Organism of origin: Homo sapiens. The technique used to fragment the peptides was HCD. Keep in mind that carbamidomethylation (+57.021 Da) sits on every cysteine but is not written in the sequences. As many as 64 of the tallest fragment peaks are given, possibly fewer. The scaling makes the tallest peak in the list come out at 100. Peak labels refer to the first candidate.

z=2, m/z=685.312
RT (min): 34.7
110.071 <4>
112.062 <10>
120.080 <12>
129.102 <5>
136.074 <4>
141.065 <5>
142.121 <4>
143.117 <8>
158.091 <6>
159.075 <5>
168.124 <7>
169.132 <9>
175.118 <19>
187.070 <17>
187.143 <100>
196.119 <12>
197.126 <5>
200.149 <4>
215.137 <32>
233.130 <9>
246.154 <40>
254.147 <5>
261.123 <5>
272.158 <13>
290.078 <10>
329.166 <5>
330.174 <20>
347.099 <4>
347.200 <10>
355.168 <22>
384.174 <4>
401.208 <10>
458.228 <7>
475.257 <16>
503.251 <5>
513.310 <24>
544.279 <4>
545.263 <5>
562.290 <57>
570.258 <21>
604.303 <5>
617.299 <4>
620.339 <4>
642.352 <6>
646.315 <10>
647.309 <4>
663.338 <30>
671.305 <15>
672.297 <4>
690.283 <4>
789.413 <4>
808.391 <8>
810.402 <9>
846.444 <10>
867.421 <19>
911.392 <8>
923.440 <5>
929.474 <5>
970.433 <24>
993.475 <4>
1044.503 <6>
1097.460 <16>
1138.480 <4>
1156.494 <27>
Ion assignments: y1 (175.118), y2 (246.154), y3 (347.200), y4 (475.257), y5 (562.290), y6 (663.338), y7 (810.402), y8 (867.421), y10 (1156.494), y1-NH3 (158.091), y3-NH3 (330.174), y4-NH3 (458.228), y5-H2O (544.279), y5-NH3 (545.263), y6-NH3 (646.315), y10-H2O (1138.480), a1 (129.102), internal-GEC (347.099), imm(F) (120.080)
Candidates, best first:
  (+43.01)-LGECGFTSQTAR (0.90)
Monoisotopic mass: 1368.6092 Da
Protein's organism: Homo sapiens
Residues whose order the peaks leave open: L1-G2, E3-C4